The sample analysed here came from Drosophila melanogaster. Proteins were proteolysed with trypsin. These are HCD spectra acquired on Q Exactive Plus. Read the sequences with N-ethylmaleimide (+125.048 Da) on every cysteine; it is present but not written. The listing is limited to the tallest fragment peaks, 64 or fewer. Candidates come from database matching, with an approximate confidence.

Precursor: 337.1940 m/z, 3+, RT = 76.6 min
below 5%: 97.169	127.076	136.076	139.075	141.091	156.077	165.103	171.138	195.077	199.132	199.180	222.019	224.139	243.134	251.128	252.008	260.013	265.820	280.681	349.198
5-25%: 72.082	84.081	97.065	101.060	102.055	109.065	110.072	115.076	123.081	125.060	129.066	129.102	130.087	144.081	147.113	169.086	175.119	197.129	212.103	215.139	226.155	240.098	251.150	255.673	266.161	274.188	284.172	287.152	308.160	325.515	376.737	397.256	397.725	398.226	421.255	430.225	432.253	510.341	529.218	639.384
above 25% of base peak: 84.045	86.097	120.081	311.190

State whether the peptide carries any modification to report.
No, nothing to report.

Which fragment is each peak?
84.045 = E-H2O immonium; 84.081 = K-NH3 immonium; 86.097 = L/I immonium; 102.055 = a1; 110.072 = H immonium; 129.102 = y1-H2O; 130.087 = y1-NH3; 147.113 = y1; 199.132 = y3 2+; 240.098 = b2-H2O; 255.673 = y4 2+; 266.161 = y2-H2O; 284.172 = y2; 311.190 = y5-H2O 2+; 376.737 = y6 2+; 397.256 = y3; 432.253 = y7-NH3 2+; 510.341 = y4; 639.384 = y5

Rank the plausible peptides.
EQIELLHK (very strong, 99%)

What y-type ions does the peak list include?
y1, y2, y3, y4, y5 and y6.